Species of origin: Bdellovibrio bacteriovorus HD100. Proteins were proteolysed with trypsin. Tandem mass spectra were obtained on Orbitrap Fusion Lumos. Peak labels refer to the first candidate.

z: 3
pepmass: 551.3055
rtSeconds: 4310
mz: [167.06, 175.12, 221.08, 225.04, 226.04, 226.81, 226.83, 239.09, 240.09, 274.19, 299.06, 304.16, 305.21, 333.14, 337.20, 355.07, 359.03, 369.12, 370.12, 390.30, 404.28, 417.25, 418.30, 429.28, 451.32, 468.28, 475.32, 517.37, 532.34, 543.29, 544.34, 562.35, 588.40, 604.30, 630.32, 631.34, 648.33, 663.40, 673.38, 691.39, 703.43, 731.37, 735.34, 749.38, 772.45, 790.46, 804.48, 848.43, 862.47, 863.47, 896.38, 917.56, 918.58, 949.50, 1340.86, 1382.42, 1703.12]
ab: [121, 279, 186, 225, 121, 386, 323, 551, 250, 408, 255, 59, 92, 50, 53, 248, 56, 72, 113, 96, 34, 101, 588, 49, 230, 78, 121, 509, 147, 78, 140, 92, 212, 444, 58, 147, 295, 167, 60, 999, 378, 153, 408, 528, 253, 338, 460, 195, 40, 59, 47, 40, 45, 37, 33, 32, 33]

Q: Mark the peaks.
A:
175.12: y(1)
274.19: y(2)
604.30: y(5)
735.34: y(6)
848.43: y(7)
418.30: b(1)
475.32: b(2)
562.35: b(3)
691.39: b(4)
804.48: b(5)
917.56: b(6)
544.34: b(3)-H2O
673.38: b(4)-H2O
390.30: a(1)
663.40: a(4)
305.21: tag ion

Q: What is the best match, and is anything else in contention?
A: [TMTpro]-LGSEILMSQDVR - 99%